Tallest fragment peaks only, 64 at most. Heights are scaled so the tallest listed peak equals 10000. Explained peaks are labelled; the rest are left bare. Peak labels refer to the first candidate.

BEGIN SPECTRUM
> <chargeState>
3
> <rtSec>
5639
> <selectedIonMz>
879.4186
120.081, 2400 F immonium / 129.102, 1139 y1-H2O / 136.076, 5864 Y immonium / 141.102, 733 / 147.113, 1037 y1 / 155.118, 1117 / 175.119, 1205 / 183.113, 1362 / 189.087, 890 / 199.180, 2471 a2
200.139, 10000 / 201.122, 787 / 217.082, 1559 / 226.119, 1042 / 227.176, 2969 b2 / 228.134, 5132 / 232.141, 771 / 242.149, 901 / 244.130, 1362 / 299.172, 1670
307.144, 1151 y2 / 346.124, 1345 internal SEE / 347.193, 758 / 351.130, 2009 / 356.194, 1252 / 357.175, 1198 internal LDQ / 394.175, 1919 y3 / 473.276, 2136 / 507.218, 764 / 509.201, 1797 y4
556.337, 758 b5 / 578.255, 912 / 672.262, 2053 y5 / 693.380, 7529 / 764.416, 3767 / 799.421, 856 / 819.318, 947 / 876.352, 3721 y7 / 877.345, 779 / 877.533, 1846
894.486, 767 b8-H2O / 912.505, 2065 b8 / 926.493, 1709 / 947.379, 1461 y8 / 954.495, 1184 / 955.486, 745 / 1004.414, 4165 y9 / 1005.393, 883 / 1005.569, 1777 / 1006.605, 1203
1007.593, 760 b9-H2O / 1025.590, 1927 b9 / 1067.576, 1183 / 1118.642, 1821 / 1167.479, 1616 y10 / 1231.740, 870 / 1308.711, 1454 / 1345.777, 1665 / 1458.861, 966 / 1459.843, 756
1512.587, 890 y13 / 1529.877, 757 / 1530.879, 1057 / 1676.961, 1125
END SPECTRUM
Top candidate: LLVTELDQLVSEEYGAGFYDSC[+57.0215]K, probability 99%
Monoisotopic mass: 2635.2364 Da
Bonds covered: 14 of 22
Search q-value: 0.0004
From protein: Niemann-Pick type C-related protein 1 (NCR1, A0ABP0CWD0)
Observed mass: 2635.234 Da
Likely co-fragmented peptide: NIAGVETSSVFALNLLQLAPGGHLGR (3+, m/z 878.82): 175.119 -> y1; 228.134 -> b2; 232.141 -> y2; 299.172 -> b3; 356.194 -> b4; 693.380 -> y7; 764.416 -> y8; 1118.642 -> y11; 1345.777 -> y13; 1458.861 -> y14; 1676.961 -> y16

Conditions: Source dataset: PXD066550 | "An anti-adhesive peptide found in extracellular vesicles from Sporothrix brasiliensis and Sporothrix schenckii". Sample: Sporothrix sp. The peptides result from digestion with trypsin. Spectra were recorded on Orbitrap Exploris 480 using HCD fragmentation.